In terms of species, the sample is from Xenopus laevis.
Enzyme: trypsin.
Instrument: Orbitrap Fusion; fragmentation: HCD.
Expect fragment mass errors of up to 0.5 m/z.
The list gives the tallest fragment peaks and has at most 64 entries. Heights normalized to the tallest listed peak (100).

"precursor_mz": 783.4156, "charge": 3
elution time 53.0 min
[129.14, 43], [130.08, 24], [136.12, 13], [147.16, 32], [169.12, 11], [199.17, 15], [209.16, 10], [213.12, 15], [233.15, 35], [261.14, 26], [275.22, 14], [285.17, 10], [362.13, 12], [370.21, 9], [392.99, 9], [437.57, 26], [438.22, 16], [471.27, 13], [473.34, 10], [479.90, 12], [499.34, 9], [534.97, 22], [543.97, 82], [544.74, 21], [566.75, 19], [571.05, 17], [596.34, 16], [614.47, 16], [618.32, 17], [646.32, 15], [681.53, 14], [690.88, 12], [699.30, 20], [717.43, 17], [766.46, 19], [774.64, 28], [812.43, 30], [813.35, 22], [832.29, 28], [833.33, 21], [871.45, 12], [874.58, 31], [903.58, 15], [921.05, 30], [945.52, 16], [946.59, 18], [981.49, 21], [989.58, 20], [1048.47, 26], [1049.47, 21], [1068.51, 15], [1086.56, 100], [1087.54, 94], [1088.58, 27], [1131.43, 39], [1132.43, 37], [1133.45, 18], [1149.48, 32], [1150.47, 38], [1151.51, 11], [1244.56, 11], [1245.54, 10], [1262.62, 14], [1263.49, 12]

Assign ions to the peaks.
  1086.56 y9
  543.97 y9^2+
  129.14 y1-H2O
  233.15 a2
  1149.48 b10
  147.16 y1
  874.58 y7
  832.29 b7
  1048.47 b9
  261.14 b2
  1049.47 b9 13C
  989.58 y8
  699.30 b6-H2O
  717.43 b6
  618.32 a5
  945.52 b8
  646.32 b5
  1262.62 b11
  275.22 y2
  362.13 b3
  1263.49 b11 13C
  1244.56 b11-H2O
  1245.54 b11-H2O 13C
  473.34 b8^2+
  370.21 y3-H2O
  499.34 y4-NH3

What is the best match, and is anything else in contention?
1) LFTFHADICTLPDTEKQIKK (99%)

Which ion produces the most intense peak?
The ion y9 gives the peak at m/z 1086.56; it corresponds to the last 9 residues (PDTEKQIKK), charge 1+.

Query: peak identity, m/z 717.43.
m/z 717.43 represents b6, namely the first 6 residues (LFTFHA), charge 1+.